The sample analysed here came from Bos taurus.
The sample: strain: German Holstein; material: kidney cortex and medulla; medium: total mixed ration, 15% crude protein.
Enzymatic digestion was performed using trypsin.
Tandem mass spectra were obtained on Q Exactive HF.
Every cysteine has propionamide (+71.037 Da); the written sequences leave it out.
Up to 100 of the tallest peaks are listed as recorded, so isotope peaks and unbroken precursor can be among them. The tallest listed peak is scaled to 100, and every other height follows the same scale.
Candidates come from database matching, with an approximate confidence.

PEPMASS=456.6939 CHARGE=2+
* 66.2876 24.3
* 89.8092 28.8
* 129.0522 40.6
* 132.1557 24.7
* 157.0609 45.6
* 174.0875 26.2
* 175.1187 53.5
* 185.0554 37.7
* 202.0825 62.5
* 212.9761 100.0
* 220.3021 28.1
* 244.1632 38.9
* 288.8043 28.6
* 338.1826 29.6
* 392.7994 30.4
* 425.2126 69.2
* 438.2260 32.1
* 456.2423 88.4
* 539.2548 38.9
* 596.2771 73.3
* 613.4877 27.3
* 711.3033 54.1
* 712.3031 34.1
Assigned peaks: 596.2771 y5 | 425.2126 y3 | 202.0825 b2 | 711.3033 y6 | 175.1187 y1 | 539.2548 y4 | 185.0554 b2-NH3 | 712.3031 y6 isotope | 338.1826 y2 | 174.0875 a2
Peptide call: SNDGNSYR (99%)
Modified residues: none | Formula: C35H53N13O16 | Theoretical neutral mass: 911.3733 Da | Mass error: -0.1 ppm | Matched intensity: 47% | Bonds covered: 6 of 7 | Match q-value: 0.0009 | Precursor neutral mass: 911.373 Da